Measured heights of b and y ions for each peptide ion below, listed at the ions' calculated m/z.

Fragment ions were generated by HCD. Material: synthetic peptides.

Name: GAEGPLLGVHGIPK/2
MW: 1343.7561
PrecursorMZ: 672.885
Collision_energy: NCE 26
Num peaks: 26
129.066 160 b2
147.113 30 y1
244.166 999 y2
258.108 60 b3
315.130 80 b4
357.250 20 y3
412.183 20 b5
414.271 120 y4
525.267 150 b6
544.335 699 y11 2+
551.330 190 y5
608.856 420 y12 2+
638.351 260 b7
644.375 60 y13 2+
650.398 90 y6
695.372 20 b8
707.420 949 y7
794.441 60 b9
820.504 320 y8
931.500 120 b10
933.588 30 y9
988.521 50 b11
1030.641 390 y10
1087.662 250 y11
1101.605 789 b12
1216.705 50 y12

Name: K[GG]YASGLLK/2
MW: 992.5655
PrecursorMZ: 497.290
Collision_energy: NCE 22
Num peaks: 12
147.113 589 y1
260.197 260 y2
406.208 420 b2
430.302 100 y4
477.246 220 b3
517.334 230 y5
564.278 100 b4
588.372 999 y6
621.299 70 b5
734.383 430 b6
751.435 300 y7
847.467 639 b7

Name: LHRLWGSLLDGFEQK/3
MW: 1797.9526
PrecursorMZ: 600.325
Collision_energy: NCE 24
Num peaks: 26
147.113 80 y1
251.150 120 b2
275.171 80 y2
353.711 120 b5 2+
382.222 80 b6 2+
404.214 40 y3
418.711 120 y7 2+
425.738 400 b7 2+
475.253 40 y8 2+
482.280 879 b8 2+
538.822 559 b9 2+
551.282 40 y4
596.335 440 b10 2+
608.304 440 y5
624.846 120 b11 2+
706.415 40 b5
723.331 999 y6
762.902 120 b13 2+
774.912 280 y13 2+
826.931 80 b14 2+
836.415 639 y7
843.442 160 y14 2+
850.468 160 b7
949.499 80 y8
963.552 320 b8
1093.552 80 y10

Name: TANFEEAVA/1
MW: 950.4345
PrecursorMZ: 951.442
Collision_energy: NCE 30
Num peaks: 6
173.092 360 b2
287.135 999 b3
434.203 639 b4
563.246 390 b5
692.289 390 b6
763.326 470 b7

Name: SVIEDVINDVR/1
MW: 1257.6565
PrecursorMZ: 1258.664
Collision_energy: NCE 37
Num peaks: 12
175.119 290 y1
187.108 130 b2
274.187 999 y2
300.192 110 b3
389.214 50 y3
429.234 90 b4
503.257 30 y4
544.261 180 b5
616.341 30 y5
643.330 50 b6
715.410 320 y6
830.437 80 y7

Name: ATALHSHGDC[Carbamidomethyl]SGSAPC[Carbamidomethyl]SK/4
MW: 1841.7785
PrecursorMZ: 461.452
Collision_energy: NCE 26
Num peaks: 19
173.092 80 b2
234.145 40 y2
244.129 20 b3
246.118 350 y4 2+
281.636 50 y5 2+
394.175 140 y3
445.709 40 b9 2+
491.228 999 y4
525.725 140 b10 2+
557.572 20 y16 3+
562.265 130 y5
569.241 70 b11 2+
591.254 20 y17 3+
597.751 190 b12 2+
641.267 200 b13 2+
649.297 110 y6
676.786 20 b14 2+
706.319 50 y7
890.411 30 b9

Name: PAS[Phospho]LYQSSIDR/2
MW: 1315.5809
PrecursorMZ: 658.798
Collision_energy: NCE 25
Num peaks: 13
169.097 320 b2
175.119 280 y1
290.146 110 y2
336.096 240 b3
434.712 80 y7 2+
490.262 190 y4
577.294 649 y5
612.243 150 b5
705.353 709 y6
740.302 110 b6
868.416 999 y7
981.500 240 y8
1148.498 310 y9

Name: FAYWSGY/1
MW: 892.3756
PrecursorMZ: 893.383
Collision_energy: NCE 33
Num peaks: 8
182.081 210 y1
219.113 989 b2
239.103 130 y2
326.135 220 y3
382.176 999 b3
512.214 180 y4
568.255 320 b4
655.287 200 b5